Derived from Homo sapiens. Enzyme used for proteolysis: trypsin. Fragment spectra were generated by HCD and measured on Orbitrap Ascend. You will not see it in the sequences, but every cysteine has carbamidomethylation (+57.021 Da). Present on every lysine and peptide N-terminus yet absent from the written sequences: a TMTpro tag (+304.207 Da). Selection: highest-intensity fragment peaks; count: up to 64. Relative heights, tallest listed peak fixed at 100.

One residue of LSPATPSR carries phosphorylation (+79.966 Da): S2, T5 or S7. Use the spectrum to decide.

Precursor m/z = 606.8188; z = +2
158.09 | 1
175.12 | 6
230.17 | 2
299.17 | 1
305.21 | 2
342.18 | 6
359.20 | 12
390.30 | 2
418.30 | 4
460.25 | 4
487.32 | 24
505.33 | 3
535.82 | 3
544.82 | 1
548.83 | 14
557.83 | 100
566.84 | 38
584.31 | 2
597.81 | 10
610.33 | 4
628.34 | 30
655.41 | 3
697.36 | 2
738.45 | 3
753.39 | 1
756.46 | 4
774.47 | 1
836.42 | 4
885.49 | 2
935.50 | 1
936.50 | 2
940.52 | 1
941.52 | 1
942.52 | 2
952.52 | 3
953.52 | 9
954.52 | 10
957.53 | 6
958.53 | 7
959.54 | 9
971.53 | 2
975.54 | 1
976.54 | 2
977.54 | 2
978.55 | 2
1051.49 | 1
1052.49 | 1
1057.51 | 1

S2 is the site: LS(+79.97)PATPSR. A modification at S2 accounts for y4 at 460.25, y6 at 628.34 and b4 at 753.39, whereas one at T5 does not. S2 fits y3 at 359.20, y4 at 460.25 and y6 at 628.34; the alternative, S7, fails to.

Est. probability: 99%
Matched peaks:
158.09: y1-NH3
175.12: y1
305.21: intact tag
342.18: y3-NH3
359.20: y3
390.30: a1
418.30: b1
460.25: y4
487.32: b2-H3PO4
557.83: precursor-H3PO4(2+)
597.81: precursor-H2O(2+)
610.33: y6-H2O
628.34: y6
655.41: b4-H3PO4
697.36: y7-H3PO4
753.39: b4
756.46: b5-H3PO4
836.42: b5-H2O